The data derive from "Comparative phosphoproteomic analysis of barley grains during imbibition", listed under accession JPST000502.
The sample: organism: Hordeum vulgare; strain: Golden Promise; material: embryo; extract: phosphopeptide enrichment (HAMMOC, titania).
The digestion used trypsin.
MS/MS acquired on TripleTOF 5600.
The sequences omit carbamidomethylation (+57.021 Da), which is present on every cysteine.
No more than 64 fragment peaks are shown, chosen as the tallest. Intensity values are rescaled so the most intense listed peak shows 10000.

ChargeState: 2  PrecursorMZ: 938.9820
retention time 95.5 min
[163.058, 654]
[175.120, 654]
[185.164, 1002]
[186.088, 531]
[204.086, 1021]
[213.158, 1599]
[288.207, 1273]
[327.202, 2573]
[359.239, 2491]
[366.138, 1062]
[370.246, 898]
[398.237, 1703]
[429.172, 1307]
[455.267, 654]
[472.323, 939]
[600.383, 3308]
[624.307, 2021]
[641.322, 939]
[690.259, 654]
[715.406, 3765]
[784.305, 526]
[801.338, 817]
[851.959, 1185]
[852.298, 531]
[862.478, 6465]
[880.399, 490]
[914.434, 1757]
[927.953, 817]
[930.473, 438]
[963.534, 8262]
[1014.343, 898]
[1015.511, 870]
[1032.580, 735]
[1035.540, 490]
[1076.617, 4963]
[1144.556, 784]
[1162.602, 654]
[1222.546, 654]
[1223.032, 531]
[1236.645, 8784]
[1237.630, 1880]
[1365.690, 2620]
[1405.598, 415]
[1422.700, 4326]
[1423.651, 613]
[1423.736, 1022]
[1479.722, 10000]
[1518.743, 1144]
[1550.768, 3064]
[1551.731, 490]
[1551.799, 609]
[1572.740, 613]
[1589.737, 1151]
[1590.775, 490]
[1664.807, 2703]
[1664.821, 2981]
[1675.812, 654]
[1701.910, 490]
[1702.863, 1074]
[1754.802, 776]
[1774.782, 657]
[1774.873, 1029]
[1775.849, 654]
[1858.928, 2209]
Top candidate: IVNAGGECLTFDQLALR
Probability: 99%
Molecular formula: C81H133N23O26S | Calculated mass: 1875.9513 Da | Error: -1.0 ppm | Matched intensity: 74% | Bonds covered: 15 of 16 | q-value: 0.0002 | Observed mass: 1875.949 Da | Residues whose order the peaks leave open: I1-V2
Annotated peaks:
1479.722,y13
1236.645,y10
963.534,y8
862.478,y7
1076.617,y9
1422.700,y12
715.406,y6
600.383,y5
1550.768,y14
1664.807,y15
1365.690,y11
327.202,b3
359.239,y3
624.307,b7-NH3
914.434,b9
398.237,b4
213.158,b2
288.207,y2
1589.737,b15
1518.743,b14
1702.863,b16
185.164,a2
472.323,y4
641.322,b7
370.246,a4
1144.556,b11-H2O
175.120,y1
455.267,b5
1572.740,b15-NH3
186.088,int NA
930.473,prec-NH3^2+